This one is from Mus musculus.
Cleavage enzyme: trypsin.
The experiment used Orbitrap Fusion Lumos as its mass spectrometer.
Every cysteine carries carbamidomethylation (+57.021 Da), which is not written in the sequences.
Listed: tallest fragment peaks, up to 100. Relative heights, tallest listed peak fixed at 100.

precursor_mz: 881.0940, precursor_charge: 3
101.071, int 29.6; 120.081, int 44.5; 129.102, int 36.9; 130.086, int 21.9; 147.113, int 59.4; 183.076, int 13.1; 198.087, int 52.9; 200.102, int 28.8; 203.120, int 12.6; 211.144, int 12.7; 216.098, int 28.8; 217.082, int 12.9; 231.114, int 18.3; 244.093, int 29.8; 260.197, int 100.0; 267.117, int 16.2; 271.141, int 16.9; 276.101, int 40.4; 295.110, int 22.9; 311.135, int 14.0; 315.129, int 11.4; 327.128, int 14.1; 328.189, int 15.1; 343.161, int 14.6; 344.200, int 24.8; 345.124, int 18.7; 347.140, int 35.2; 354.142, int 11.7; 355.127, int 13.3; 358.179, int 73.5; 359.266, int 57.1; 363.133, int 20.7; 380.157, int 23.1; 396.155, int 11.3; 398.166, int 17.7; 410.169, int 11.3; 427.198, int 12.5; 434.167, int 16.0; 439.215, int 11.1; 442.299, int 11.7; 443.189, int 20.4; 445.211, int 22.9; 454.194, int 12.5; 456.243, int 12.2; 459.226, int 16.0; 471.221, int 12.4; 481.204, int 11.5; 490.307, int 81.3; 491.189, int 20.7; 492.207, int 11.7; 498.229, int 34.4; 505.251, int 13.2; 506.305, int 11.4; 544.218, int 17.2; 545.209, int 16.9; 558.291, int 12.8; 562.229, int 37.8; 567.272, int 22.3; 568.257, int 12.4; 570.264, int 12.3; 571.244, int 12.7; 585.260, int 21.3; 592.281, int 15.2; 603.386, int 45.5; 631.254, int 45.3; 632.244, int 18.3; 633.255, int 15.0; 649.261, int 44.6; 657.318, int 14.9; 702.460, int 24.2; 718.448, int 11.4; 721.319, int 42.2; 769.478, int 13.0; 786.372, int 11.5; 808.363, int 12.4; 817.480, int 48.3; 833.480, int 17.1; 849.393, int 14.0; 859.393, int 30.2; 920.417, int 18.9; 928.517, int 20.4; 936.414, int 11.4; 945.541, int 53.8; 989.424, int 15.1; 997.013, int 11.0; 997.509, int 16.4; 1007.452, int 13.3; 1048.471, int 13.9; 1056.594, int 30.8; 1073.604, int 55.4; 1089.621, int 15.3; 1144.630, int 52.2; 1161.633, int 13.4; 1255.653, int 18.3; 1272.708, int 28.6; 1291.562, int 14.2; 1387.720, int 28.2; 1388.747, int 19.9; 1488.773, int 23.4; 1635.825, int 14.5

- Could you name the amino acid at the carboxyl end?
  K (lysine).

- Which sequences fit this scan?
  GSAM(ox)QASPLM(ox)FTDQAQQDVIMVLK, probability 99%

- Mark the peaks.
  101.071 = Q immonium; 120.081 = F immonium; 129.102 = y1-18; 130.086 = y1-17; 147.113 = y1; 198.087 = b3-18; 200.102 = int QA; 203.120 = int MV-28; 211.144 = int PL; 216.098 = b3; 217.082 = int TD; 231.114 = int MV; 244.093 = int DQ; 260.197 = y2; 267.117 = int M(ox)F-28; 276.101 = int M(ox)Q; 295.110 = int M(ox)F; 315.129 = int DQA; 328.189 = int DVI; 343.161 = int QDV; 344.200 = int VIM; 345.124 = b4-18; 347.140 = int AM(ox)Q; 358.179 = int PLM(ox); 359.266 = y3; 363.133 = b4; 434.167 = int SAM(ox)Q; 443.189 = int DQAQ; 445.211 = int SPLM(ox); 456.243 = int QDVI; 459.226 = int DVIM; 471.221 = int QQDV; 490.307 = y4; 491.189 = b5; 492.207 = int FTDQ; 498.229 = b6-64; 505.251 = int PLM(ox)F; 544.218 = b6-18; 545.209 = b6-17; 562.229 = b6; 585.260 = b7-64; 603.386 = y5; 631.254 = b7-18; 632.244 = b7-17; 649.261 = b7; 702.460 = y6; 721.319 = int PLM(ox)FTD; 817.480 = y7; 859.393 = b9; 928.517 = y8-17; 945.541 = y8; 989.424 = b10-17; 997.013 = y17(2+); 997.509 = y17(2+) iso1; 1056.594 = y9-17; 1073.604 = y9; 1144.630 = y10; 1255.653 = y11-17; 1272.708 = y11; 1387.720 = y12; 1488.773 = y13; 1635.825 = y14

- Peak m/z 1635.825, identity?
  Peak m/z 1635.825 -> y14: the last 14 residues (FTDQAQQDVIMVLK), charge 1+.

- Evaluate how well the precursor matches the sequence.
  Computed m/z 881.0939, giving +0.2 ppm error.